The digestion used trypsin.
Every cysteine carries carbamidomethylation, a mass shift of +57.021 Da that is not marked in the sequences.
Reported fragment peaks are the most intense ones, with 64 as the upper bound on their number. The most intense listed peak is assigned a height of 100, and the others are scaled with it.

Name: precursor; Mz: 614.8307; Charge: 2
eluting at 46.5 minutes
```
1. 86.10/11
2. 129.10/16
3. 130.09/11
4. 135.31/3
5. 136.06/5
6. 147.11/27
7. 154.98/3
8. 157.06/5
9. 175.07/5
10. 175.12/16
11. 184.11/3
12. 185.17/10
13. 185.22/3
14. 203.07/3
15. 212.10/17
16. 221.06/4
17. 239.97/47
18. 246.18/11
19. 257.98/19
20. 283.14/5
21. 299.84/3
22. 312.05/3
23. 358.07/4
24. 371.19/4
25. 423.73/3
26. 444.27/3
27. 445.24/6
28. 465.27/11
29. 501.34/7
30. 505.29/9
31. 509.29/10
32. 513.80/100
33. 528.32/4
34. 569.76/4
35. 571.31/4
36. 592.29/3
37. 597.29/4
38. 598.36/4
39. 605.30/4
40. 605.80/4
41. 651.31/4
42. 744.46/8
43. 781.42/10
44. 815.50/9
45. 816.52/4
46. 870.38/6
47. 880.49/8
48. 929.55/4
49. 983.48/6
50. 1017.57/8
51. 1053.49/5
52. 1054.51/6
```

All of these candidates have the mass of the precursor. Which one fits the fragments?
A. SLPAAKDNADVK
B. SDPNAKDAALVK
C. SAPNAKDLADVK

Answer B: SDPNAKDAALVK. b and y ions matched: 4 for A, 11 for B and 4 for C.

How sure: confident
Ions assigned:
- 86.10: imm(L/I)
- 129.10: y1-H2O
- 130.09: y1-NH3
- 147.11: y1
- 175.07: a2
- 184.11: int. PN-CO
- 203.07: b2
- 212.10: int. PN
- 246.18: y2
- 283.14: int. PNA
- 371.19: int. DAAL
- 465.27: y9++
- 501.34: y5
- 505.29: y10-NH3++
- 513.80: y10++
- 571.31: y11++
- 598.36: y6-H2O
- 744.46: y7
- 815.50: y8
- 929.55: y9
- 983.48: b10